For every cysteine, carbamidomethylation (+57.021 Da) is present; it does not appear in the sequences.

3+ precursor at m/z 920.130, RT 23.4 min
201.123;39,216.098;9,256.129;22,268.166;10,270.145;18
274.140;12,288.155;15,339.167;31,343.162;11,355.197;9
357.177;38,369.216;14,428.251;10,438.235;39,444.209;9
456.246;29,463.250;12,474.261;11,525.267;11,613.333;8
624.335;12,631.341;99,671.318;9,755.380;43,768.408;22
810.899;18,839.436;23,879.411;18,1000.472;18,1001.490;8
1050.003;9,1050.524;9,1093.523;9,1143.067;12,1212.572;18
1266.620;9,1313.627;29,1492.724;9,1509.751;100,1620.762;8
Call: SLSSVVSVTSSSQPVTCNVAHPATNTK (secure, 99%)
Molecular formula: C114H192N34O43S; Backbone bonds with an ion: 13 of 26; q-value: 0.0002; Observed mass: 2757.368 Da; Order not shown by the fragments: S1-L2, S4-V5, T9-Q13, P14-V15, C17-V19, P22-A23, T24-K27
Ion assignments:
* 201.123 = b2
* 216.098 = internal-SQ
* 256.129 = internal-SSV-H2O
* 270.145 = b3-H2O
* 274.140 = internal-SSV
* 288.155 = b3
* 357.177 = b4-H2O
* 456.246 = b5-H2O
* 463.250 = y4
* 474.261 = b5
* 613.333 = y6-H2O
* 631.341 = y6
* 671.318 = internal-PVTCNV
* 755.380 = y14^2+
* 768.408 = y7
* 810.899 = y15-NH3^2+
* 839.436 = y8
* 1000.472 = y19^2+
* 1050.003 = y20^2+
* 1093.523 = y21^2+
* 1143.067 = y22^2+
* 1212.572 = y11
* 1313.627 = y12
* 1492.724 = y14-NH3
* 1509.751 = y14
* 1620.762 = y15-NH3

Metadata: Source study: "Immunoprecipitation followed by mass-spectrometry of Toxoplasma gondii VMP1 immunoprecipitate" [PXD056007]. The sample under study is from Toxoplasma gondii RH. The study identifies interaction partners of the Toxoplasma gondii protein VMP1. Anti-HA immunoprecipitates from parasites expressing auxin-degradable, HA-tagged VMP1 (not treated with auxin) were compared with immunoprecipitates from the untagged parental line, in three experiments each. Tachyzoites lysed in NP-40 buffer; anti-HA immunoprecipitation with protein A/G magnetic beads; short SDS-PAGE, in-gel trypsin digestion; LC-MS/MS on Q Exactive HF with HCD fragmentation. Sample conditions: strain: RH TIR1; material: tachyzoites grown in human foreskin fibroblasts; genotype: parental (RHTIR1); treatment: no auxin (IAA); time: 48 h post-infection; extract: anti-HA immunoprecipitate. Peptides were produced with trypsin as the protease. Instrument: Q Exactive HF, HCD.